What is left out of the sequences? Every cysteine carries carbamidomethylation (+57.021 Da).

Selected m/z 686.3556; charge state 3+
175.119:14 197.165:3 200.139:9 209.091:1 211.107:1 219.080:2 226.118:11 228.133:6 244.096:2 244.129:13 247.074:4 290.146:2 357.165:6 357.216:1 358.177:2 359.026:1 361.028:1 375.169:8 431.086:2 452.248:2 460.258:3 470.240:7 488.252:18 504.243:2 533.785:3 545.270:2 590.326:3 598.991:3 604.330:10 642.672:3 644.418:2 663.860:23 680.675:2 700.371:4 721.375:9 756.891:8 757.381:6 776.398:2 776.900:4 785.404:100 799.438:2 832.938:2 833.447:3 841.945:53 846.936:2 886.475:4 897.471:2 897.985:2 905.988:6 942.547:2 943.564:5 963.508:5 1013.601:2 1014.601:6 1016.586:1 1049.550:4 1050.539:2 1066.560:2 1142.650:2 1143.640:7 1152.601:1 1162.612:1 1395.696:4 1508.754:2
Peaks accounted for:
* 175.119 = y1
* 290.146 = y2
* 1066.560 = y9
* 533.785 = y9++
* 590.326 = y10++
* 663.860 = y11++
* 721.375 = y12++
* 756.891 = y13++
* 785.404 = y14++
* 841.945 = y15++
* 905.988 = y16++
* 604.330 = y16+++
* 963.508 = y17++
* 642.672 = y17+++
* 247.074 = b2
* 375.169 = b3
* 488.252 = b4
* 545.270 = b5
* 700.371 = y6-NH3
* 799.438 = y7-NH3
* 886.475 = y8-NH3
* 1162.612 = y10-NH3
* 776.398 = y14-H2O++
* 832.938 = y15-H2O++
* 897.471 = y16-NH3++
* 470.240 = b4-H2O
* 219.080 = a2
* 460.258 = a4
* 680.675 = prec-NH3+++
* 244.129 = internal DK
* 776.900 = y14-H2O++ isotope
* 833.447 = y15-H2O++ isotope
Ranking: {"MDKIGADFLYSVGTLRDR": 0.99}
PTMs: none | Elemental formula: C90H145N25O28S | Share of listed intensity explained: 76% | Bonds covered: 11 of 17 | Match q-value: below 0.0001 | Taxon: Bacillus atrophaeus | Precursor neutral mass: 2056.045 Da

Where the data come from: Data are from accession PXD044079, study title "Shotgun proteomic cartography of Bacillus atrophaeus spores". The origin of the sample is Bacillus atrophaeus ATCC 9372. Conditions of this sample: strain: ATCC 9372; material: spores; extract: SDS-PAGE single band, trypsin digest. Digestion: trypsin. The instrument in this experiment was Q Exactive HF.